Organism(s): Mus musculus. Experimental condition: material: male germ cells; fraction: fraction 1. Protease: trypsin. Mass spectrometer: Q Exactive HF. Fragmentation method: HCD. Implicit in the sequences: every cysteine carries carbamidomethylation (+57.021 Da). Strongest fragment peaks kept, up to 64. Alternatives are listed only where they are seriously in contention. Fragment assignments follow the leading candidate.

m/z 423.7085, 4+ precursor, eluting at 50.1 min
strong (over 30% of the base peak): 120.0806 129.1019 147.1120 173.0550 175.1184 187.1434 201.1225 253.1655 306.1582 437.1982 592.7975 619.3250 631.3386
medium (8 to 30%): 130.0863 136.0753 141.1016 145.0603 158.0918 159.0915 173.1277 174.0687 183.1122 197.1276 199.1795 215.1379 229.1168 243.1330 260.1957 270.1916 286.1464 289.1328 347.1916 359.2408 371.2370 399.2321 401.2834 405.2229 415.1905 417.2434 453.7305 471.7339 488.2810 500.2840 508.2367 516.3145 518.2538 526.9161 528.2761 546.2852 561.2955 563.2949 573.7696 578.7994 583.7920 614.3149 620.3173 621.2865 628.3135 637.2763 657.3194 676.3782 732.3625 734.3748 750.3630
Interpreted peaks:
y1 +R	175.1184
y2 +M	306.1582
y3 +M	437.1982
y4 +A	508.2367
y5 +E	637.2763
y6 +L	750.3630
y7++ +R	453.7305
y8++ +E	518.2538
y12+++	526.9161
b2 +LR	270.1916
b3 +E	399.2321
b4 +E	528.2761
b5 +E	657.3194
b7++ +ER	471.7339
b9++ +LE	592.7975
b10++ +A	628.3135
y1-NH3	158.0918
y2-NH3	289.1328
y9-H2O++	573.7696
b2-NH3	253.1655
b9-H2O++	583.7920
a3	371.2370
a4	500.2840
int REE	415.1905
Putative peptide: LREEEERLEAMMR
Reliability: confident
Mods: none
Theoretical neutral mass: 1690.8131 Da
Precursor mass error: -4.8 ppm
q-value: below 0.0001
Observed mass: 1690.805 Da
Order not shown by the fragments: none